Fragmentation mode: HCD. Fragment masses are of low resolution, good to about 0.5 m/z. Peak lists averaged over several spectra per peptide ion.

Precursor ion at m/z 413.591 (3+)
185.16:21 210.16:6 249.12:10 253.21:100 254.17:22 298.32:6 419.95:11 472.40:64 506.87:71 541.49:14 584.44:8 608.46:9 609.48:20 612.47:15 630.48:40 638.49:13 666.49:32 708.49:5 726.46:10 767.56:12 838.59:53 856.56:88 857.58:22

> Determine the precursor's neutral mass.
First m/z − 1.00728, then × 3: 1237.751 Da.

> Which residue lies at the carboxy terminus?
Arginine, symbol R.

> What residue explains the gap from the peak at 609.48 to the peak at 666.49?
A difference of 57.01 is observed; it matches glycine (G), residue mass 57.02.

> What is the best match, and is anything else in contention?
ILRPEGTAIIR (0.99)

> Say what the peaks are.
y8 856.56
y9^2 506.87
y4 472.40
b8 838.59
y6 630.48
b6 666.49
y8 M+1 857.58
b5 609.48
y6-H2O 612.47
a6 638.49
b7 767.56
b8^2 or y8-H2O^2 419.95
b2-NH3 210.16

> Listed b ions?
b5, b6, b7 and b8.

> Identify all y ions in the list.
y4, y6, y8 and y9.